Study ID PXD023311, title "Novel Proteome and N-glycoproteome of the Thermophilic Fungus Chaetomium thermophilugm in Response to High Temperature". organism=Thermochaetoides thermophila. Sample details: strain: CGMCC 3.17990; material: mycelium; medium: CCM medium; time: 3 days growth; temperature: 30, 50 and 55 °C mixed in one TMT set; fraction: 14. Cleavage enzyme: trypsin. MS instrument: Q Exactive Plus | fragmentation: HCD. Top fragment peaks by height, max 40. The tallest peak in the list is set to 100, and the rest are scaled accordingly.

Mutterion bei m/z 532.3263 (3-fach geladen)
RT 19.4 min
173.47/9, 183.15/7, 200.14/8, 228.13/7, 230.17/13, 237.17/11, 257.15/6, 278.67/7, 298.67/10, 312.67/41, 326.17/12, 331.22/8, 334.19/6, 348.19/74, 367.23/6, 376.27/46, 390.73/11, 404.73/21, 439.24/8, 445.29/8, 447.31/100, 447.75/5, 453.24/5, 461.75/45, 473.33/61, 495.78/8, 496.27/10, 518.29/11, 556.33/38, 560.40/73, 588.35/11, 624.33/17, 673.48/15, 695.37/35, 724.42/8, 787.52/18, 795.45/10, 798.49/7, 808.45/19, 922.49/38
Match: (+229.16)-HEQALNILAK(+229.16) 99%
Modifications: a TMT 6/10/11-plex tag on the N-terminus and a TMT 6/10/11-plex tag on K10
Calculated monoisotopic mass: 1593.9608 Da
Precursor error: -2.3 ppm
Share of listed intensity explained: 71%
Backbone bonds with an ion: 9 of 9
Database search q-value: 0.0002
Organism: Chaetomium thermophilum
Measured neutral mass: 1593.957 Da
Ion assignments: int. LN-CO (200.14) | int. LN (228.13) | tag ion (230.17) | b3²⁺ (312.67) | b4²⁺ (348.19) | b1 (367.23) | y1 (376.27) | b5²⁺ (404.73) | y2 (447.31) | b6-NH3²⁺ (453.24) | b6²⁺ (461.75) | b2 (496.27) | b7²⁺ (518.29) | y3 (560.40) | b3 (624.33) | y4 (673.48) | b4 (695.37) | y5 (787.52) | b5 (808.45) | b6 (922.49)
Likely also present: (+229.16)-TPQPAATETVTPLDPK(+229.16) [z=4] - y2 (473.33) | b3 (556.33) | y3 (588.35) | b5 (724.42) | b6 (795.45) | y5 (798.49)